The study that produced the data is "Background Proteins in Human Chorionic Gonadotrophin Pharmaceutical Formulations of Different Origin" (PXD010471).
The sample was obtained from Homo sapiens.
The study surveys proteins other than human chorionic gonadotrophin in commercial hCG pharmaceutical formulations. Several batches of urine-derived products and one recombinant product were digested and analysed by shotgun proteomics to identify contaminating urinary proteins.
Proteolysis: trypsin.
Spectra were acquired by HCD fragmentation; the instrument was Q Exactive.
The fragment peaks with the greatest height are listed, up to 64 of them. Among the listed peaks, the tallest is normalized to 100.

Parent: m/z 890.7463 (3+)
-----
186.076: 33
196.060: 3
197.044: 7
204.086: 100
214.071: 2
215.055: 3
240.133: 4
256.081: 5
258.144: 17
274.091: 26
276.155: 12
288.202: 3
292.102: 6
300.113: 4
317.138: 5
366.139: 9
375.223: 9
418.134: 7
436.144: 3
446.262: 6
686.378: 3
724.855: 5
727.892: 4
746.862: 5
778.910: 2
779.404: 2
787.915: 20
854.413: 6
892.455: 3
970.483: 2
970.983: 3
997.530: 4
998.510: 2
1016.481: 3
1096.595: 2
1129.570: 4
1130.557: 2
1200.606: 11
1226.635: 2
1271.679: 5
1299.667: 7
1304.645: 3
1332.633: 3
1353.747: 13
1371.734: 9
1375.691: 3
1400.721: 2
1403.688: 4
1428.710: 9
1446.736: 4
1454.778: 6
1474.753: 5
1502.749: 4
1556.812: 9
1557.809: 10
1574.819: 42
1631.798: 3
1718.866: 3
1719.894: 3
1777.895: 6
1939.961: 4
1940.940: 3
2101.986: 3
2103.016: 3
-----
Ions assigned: 186.08: ox HexNAc-H2O, 204.09: ox HexNAc, 258.14: y2-H2O, 276.16: y2, 300.11: b2-NH3, 317.14: b2, 366.14: ox HexHexNAc, 375.22: y3, 446.26: y4, 686.38: Y0++, 787.92: Y1++, 970.48: Y3++, 970.98: Y3++ iso1, 997.53: b9, 1096.60: b10, 1371.73: Y0, 1574.82: Y1, 1777.90: Y2, 1939.96: Y3, 2101.99: Y4
Possible sequences: {"C[Carbamidomethyl]RPINATLAVEK carrying about 1298 Da of N-glycan of unsettled composition": 0.90}